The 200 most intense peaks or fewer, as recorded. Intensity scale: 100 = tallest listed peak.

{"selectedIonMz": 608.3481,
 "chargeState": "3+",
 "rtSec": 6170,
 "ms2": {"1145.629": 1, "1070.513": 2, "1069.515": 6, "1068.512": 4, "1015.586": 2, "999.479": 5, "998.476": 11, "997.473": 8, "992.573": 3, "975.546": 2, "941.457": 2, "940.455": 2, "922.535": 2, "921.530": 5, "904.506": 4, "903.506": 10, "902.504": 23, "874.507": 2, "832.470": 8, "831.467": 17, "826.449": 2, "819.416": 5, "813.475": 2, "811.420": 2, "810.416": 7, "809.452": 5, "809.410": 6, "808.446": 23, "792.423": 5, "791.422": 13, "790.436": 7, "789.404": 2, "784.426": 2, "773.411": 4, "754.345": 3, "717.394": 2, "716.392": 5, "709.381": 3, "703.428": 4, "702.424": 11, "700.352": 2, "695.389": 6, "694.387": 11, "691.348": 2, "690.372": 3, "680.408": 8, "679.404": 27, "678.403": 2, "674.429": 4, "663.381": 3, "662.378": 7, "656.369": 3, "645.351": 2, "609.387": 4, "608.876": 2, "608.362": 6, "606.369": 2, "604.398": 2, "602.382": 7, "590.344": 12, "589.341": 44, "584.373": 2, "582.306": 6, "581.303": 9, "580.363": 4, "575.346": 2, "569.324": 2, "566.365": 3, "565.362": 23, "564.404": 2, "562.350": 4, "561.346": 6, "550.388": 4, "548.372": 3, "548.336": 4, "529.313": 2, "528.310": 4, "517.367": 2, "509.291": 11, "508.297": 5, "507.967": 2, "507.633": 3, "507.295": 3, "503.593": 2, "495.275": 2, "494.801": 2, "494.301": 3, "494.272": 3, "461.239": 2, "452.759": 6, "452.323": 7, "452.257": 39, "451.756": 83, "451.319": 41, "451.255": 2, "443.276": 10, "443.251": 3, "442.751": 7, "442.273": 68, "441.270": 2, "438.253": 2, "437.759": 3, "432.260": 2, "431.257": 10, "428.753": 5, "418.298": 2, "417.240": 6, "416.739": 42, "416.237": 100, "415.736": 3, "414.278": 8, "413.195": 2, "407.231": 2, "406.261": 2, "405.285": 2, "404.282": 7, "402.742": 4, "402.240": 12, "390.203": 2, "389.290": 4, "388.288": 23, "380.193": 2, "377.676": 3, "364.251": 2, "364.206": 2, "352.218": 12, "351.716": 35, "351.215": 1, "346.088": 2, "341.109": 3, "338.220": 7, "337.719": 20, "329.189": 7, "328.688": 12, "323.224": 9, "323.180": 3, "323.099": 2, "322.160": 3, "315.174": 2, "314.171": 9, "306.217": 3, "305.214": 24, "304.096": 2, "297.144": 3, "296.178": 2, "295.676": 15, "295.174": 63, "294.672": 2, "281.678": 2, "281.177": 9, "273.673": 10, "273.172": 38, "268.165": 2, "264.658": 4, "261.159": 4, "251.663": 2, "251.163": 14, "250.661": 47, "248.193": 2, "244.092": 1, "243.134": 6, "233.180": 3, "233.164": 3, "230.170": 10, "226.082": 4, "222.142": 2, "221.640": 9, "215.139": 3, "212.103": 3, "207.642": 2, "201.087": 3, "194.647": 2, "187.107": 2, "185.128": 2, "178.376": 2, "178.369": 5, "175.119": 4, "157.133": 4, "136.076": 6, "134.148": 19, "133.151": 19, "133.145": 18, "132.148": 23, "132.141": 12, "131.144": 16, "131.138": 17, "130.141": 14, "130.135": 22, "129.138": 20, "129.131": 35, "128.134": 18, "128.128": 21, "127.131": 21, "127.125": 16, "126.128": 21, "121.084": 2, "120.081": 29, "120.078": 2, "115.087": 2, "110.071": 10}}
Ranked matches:
* [TMTpro]-HFLEAIENNK[TMTpro], probability 99%
Elemental formula: C70[13C]14H133N17[15N]4O23
Theoretical neutral mass: 1822.0234 Da
Share of listed intensity explained: 70%
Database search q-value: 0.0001
Source protein: Zinc finger CCCH domain-containing protein 15 (Zc3h15, Q3TIV5)
Location: 182-191
Organism: Mus musculus
Order not fixed by the main ion series: none
Fragment assignments: 451.319: y1+, 565.362: y2+, 679.404: y3+, 808.446: y4+, 921.530: y5+, 992.573: y6+, 442.273: b1+, 221.640: b1++, 589.341: b2+, 295.174: b2++, 702.424: b3+, 351.716: b3++, 831.467: b4+, 416.237: b4++, 902.504: b5+, 451.756: b5++, 1015.586: b6+, 508.297: b6++, 548.336: y2-NH3+, 662.378: y3-NH3+, 790.436: y4-H2O+, 791.422: y4-NH3+, 975.546: y6-NH3+, 407.231: b4-H2O++, 442.751: b5-H2O++, 414.278: a1+, 561.346: a2+, 674.429: a3+, 874.507: a5+, 157.133: int. AI-CO, 185.128: int. AI, 201.087: int. EA, 215.139: int. LE-CO, 226.082: int. EN-H2O, 233.164: int. FL-CO, 243.134: int. LE, 244.092: int. EN, 261.159: int. FL, 314.171: int. LEA, 390.203: int. FLE, 461.239: int. FLEA, 110.071: immonium H, 120.081: immonium F, 305.214: whole tag, 126.128: reporter, 127.125: reporter, 127.131: reporter, 128.128: reporter, 128.134: reporter, 129.131: reporter, 129.138: reporter, 130.135: reporter, 130.141: reporter, 131.138: reporter, 131.144: reporter, 132.141: reporter, 132.148: reporter, 133.145: reporter, 133.151: reporter, 134.148: reporter, 121.084: immonium F isotope, 222.142: b1++ isotope, 295.676: b2++ isotope, 296.178: b2++ 2nd isotope, 306.217: whole tag isotope, 315.174: int. LEA isotope, 352.218: b3++ isotope, 416.739: b4++ isotope, 417.240: b4++ 2nd isotope, 443.251: b5-H2O++ isotope, 443.276: b1+ isotope, 452.257: b5++ isotope, 452.323: y1+ isotope, 452.759: b5++ 2nd isotope, 562.350: a2+ isotope, 566.365: y2+ isotope, 590.344: b2+ isotope, 663.381: y3-NH3+ isotope, 680.408: y3+ isotope, 703.428: b3+ isotope, 792.423: y4-NH3+ isotope, 809.452: y4+ isotope, 832.470: b4+ isotope, 903.506: b5+ isotope, 904.506: b5+ 2nd isotope, 922.535: y5+ isotope

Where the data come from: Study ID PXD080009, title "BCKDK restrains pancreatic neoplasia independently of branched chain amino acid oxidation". The sample is from Mus musculus. Recorded for this sample: material: pancreas tissue; extract: phosphopeptide enrichment (Fe-NTA). Digested with trypsin. Instrument used: Orbitrap Fusion Lumos. Fragmentation used: HCD.